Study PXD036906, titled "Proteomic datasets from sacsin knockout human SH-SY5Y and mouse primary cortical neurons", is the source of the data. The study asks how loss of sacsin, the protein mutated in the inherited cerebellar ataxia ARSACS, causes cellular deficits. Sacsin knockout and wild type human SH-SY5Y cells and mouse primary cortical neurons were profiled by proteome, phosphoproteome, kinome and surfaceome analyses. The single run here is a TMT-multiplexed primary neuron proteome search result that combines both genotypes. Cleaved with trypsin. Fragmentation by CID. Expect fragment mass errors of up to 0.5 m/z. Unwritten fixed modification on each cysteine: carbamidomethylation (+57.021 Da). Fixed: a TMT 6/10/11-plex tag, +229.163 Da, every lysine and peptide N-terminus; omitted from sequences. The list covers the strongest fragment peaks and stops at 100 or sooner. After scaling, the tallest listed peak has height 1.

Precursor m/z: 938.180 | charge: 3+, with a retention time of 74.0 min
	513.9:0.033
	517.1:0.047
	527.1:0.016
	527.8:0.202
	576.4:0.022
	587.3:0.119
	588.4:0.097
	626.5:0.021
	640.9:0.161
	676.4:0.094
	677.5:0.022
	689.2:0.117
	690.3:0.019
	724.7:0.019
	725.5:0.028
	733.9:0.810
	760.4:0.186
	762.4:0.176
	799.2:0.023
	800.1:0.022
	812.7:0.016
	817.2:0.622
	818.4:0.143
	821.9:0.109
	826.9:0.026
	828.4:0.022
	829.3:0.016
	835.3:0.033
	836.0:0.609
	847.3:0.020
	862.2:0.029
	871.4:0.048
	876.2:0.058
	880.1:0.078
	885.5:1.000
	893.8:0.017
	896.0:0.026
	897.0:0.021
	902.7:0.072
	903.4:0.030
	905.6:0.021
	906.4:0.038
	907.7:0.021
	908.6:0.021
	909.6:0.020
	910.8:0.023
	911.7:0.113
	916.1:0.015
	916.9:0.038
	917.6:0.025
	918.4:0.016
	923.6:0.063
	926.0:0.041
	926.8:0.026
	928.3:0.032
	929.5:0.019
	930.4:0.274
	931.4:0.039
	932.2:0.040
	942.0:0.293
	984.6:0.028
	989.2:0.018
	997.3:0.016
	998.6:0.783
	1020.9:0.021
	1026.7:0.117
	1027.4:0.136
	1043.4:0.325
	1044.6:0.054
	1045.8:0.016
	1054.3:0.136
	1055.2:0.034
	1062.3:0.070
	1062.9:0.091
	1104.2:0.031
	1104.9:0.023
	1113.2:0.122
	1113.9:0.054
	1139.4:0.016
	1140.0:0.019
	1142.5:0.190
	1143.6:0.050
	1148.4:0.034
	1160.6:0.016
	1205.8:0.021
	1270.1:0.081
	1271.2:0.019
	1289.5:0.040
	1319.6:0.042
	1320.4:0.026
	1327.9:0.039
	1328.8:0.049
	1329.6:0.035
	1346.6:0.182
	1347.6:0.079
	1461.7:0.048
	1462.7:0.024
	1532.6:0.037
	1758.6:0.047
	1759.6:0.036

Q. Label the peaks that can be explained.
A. 517.1 (y4); 689.2 (y6 +TA); 760.4 (y7 +A); 817.2 (y8 +G); 930.4 (y9 +L); 1043.4 (y10 +L); 1142.5 (y11 +V); 1289.5 (y12 +F); 1346.6 (y13 +G); 1461.7 (y14 +D); 1532.6 (y15 +A); 587.3 (b1 +K); 828.4 (b4 +PSG); 527.8 (b6 2+ +PE); 640.9 (b8 2+ +PE); 676.4 (b9 2+ +A); 733.9 (b10 2+ +D); 762.4 (b11 2+ +G); 836.0 (b12 2+ +F); 885.5 (b13 2+ +V); 942.0 (b14 2+ +L); 998.6 (b15 2+ +L); 1027.4 (b16 2+ +G); 1062.9 (b17 2+ +A); 1113.2 (b18 2+ +T); 1148.4 (b19 2+ +A); 1270.1 (b21 2+ +NE); 1319.6 (b22 2+ +V); 799.2 (y8-H2O); 690.3 (y6 M+1); 818.4 (y8 M+1); 931.4 (y9 M+1); 1044.6 (y10 M+1); 1143.6 (y11 M+1); 1347.6 (y13 M+1); 1462.7 (y14 M+1)

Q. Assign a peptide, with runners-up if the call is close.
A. KPSGPEPEADGFVLLGATANEVR (99%)

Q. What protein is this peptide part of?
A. UMAP1-MVP12 associated (UMA) domain containing 1 (Umad1, E0CX23), residues 13 to 35 (shared; other genes: 1).

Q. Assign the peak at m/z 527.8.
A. m/z 527.8 is assigned as b6 2+, that is, the first 6 residues (KPSGPE), charge 2+.

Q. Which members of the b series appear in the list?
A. b1, b4, b6, b8, b9, b10, b11, b12, b13, b14, b15, b16, b17, b18, b19, b21 and b22.